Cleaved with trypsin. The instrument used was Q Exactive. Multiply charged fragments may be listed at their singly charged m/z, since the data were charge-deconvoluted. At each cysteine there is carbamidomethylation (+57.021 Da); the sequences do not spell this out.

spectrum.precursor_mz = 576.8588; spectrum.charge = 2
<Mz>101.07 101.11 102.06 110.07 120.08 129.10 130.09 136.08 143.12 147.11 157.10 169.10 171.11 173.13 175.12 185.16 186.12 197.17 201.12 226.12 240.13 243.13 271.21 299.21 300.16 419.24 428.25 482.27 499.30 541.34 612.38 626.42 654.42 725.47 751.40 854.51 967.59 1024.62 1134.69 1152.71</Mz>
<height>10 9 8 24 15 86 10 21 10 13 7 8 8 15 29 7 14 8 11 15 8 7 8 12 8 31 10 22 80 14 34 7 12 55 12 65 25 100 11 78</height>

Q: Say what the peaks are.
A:
y1+ +R: 175.12
y4+ +PQV: 499.30
y5+ +I: 612.38
y6+ +L: 725.47
y7+ +E: 854.51
y8+ +I: 967.59
y9+ +G: 1024.62
b2+ +KG: 186.12
b3+ +I: 299.21
b4+ +E: 428.25
b5+ +L: 541.34
b6+ +I: 654.42
y4-NH3+: 482.27
b2-NH3+: 169.10
a1+: 101.11
a3+: 271.21
a6+: 626.42
precursor+: 1152.71
int GI-CO: 143.12
int GI: 171.11
int PQ: 226.12
int IE: 243.13
int GIE: 300.16
imm(Q): 101.07
imm(E): 102.06

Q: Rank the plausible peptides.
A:
- KGIELIPQVR	confident, 99%